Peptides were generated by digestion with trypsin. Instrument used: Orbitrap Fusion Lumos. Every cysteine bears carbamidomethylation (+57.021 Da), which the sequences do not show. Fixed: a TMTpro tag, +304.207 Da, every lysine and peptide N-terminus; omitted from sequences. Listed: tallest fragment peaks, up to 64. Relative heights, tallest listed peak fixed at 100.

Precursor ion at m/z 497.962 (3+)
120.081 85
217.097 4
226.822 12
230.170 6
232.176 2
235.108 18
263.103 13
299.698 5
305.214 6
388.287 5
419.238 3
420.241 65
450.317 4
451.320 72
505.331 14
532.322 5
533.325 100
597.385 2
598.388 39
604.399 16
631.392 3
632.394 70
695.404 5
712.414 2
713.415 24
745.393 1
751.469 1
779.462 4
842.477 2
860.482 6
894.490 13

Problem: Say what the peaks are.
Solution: 451.320 (y1); 598.388 (y2); 299.698 (y2^2+); 713.415 (y3); 860.482 (y4); 420.241 (b1); 533.325 (b2); 632.394 (b3); 779.462 (b4); 894.490 (b5); 695.404 (y3-H2O); 842.477 (y4-H2O); 505.331 (a2); 604.399 (a3); 751.469 (a4); 235.108 (internal FD-CO); 263.103 (internal FD); 120.081 (imm F); 305.214 (tag ion)

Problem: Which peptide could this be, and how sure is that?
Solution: DLVFDFK, 99%

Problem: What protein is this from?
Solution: Acetyl-CoA acyltransferase (Bd2070, Q6MLE2), residues 219 to 225.

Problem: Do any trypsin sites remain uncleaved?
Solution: None were missed.

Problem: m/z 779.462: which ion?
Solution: The identity of the m/z 779.462 peak is b4: the first 4 residues (DLVF), charge 1+.

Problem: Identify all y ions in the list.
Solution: y1, y2, y3 and y4.